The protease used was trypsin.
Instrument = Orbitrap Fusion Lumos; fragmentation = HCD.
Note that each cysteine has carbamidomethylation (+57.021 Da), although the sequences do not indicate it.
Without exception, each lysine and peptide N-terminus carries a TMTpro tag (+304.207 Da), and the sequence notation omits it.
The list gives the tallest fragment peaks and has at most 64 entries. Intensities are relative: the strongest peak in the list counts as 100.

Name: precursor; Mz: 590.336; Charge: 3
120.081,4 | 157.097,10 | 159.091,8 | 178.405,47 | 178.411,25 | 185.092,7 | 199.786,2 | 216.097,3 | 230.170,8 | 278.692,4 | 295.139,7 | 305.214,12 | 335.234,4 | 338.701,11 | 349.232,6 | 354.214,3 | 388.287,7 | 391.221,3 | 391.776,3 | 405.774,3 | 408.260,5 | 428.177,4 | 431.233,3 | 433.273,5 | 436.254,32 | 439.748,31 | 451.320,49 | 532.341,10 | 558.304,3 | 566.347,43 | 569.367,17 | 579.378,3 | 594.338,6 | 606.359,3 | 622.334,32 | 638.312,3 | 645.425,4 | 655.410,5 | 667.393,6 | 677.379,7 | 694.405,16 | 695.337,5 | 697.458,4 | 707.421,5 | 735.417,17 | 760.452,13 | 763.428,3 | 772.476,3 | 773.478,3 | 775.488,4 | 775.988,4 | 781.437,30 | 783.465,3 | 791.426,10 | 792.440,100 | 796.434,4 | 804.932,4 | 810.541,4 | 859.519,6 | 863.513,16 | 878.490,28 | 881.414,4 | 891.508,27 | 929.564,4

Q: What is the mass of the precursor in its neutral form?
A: Multiplying (m/z − 1.00728) by 3 gives a neutral mass of 1767.986 Da.

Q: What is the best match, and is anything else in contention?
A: MWLGVPSQDK (very high)

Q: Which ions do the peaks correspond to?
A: internal GV at 157.097; W immonium at 159.091; internal PS at 185.092; internal SQ at 216.097; tag ion at 305.214; y(3)-H2O^2 at 338.701; y(4)^2 at 391.221; a(1) at 408.260; internal PSQD at 428.177; y(5)-NH3^2 at 431.233; b(1) at 436.254; y(5)^2 at 439.748; y(1) at 451.320; y(2) at 566.347; a(2) at 594.338; b(2) at 622.334; y(3)-NH3 at 677.379; y(3) at 694.405; a(3) at 707.421; b(3) at 735.417; y(4)-H2O at 763.428; y(4) at 781.437; b(4) at 792.440; a(5) at 863.513; y(5) at 878.490; b(5) at 891.508

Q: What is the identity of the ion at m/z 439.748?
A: The m/z 439.748 peak is y(5)^2, meaning the last 5 residues (PSQDK), charge 2+.